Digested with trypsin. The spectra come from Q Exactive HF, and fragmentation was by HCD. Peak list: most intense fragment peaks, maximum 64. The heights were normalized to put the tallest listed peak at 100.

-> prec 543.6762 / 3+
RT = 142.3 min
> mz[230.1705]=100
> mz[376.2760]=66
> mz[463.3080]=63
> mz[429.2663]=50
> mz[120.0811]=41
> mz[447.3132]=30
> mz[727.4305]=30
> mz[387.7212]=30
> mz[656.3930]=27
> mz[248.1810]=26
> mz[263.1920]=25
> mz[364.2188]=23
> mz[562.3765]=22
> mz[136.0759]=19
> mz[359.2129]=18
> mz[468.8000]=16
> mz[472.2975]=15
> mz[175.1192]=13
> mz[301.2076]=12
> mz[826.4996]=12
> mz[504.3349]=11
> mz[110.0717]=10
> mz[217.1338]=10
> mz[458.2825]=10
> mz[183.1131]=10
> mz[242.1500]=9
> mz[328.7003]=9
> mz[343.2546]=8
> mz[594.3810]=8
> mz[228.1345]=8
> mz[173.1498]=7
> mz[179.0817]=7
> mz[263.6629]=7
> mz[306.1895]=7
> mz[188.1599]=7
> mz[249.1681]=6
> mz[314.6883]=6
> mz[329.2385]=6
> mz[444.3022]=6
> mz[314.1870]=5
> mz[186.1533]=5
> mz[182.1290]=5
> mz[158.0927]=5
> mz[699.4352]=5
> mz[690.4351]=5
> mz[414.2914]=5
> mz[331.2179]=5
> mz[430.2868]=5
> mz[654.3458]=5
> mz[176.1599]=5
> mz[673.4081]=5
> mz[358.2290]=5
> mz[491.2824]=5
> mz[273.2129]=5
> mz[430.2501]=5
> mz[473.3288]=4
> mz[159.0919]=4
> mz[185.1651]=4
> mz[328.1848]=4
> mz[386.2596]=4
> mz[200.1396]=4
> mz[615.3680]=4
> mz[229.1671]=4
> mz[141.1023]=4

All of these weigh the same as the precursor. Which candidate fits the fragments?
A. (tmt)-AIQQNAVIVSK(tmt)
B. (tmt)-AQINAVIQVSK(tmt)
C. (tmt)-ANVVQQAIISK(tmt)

Final answer: B, (tmt)-AQINAVIQVSK(tmt). Matching the b and y ions to the spectrum gives 5 for A, 9 for B and 3 for C.

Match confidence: confident, 99%
Peak identities: tag ion (230.17), a1 (273.21), b1 (301.21), y1 (376.28), b2 (429.27), y2 (463.31), y3 (562.38), b4 (656.39), y4-17 (673.41), y4 (690.44), a5 (699.44), b5 (727.43), b6 (826.50)